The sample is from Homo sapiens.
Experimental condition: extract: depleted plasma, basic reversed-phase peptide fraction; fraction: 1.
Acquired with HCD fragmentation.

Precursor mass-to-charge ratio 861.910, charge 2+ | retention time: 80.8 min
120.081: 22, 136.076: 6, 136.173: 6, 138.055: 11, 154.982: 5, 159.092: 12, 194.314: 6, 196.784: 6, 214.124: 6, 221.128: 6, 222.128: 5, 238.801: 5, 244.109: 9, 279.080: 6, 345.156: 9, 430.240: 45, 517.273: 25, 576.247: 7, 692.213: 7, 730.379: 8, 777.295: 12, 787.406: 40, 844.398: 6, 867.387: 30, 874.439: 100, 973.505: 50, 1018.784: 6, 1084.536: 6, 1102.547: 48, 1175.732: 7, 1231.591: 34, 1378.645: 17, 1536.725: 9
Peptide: WGTFEEVSGNVSPGTR
P(correct): 99%
Lower-ranked matches: none found
Elemental formula: C75H111N21O26 | Explained intensity: 73% | Cleavages seen: 11 of 15 | Species: Homo sapiens | Precursor neutral mass: 1721.805 Da | Order not shown by the fragments: N10-V11, P13-R16
Peak annotations:
m/z 120.081: immonium F
m/z 159.092: immonium W
m/z 244.109: b2
m/z 345.156: b3
m/z 430.240: y4
m/z 517.273: y5
m/z 730.379: y7
m/z 787.406: y8
m/z 874.439: y9
m/z 973.505: y10
m/z 1084.536: y11-H2O
m/z 1102.547: y11
m/z 1231.591: y12
m/z 1536.725: y15